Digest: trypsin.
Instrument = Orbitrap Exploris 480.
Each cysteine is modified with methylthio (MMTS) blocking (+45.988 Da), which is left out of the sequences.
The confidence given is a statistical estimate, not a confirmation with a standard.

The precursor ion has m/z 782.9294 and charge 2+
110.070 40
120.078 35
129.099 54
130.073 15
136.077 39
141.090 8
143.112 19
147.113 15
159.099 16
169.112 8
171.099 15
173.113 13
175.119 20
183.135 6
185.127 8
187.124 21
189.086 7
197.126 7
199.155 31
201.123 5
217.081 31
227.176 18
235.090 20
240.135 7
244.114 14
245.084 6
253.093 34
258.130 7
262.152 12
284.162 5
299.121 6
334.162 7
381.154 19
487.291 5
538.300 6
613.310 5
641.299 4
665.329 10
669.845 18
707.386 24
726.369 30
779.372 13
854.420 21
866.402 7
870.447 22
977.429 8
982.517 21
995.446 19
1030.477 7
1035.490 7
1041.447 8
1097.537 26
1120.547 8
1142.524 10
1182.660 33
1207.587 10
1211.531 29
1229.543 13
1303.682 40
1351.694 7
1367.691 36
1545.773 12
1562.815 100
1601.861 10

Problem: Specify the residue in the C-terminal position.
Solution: Arginine, R.

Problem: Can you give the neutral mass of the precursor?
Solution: From (m/z − 1.00728) × 2 we get 1563.844 Da.

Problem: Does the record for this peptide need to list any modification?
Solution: The answer is no.

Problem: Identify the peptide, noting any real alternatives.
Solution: ILLQDKQGMYLSR
Confidence in the match: confident, 99%

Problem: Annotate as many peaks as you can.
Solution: {"y1": 175.12, "y2": 262.15, "y4": 538.30, "y6": 726.37, "y7": 854.42, "y8": 982.52, "y9": 1097.54, "y10^2": 613.31, "y11^2": 669.85, "b2": 227.18, "y10-18": 1207.59, "immonium Y": 136.08}

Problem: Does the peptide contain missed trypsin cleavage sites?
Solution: Missed after K6; count 1.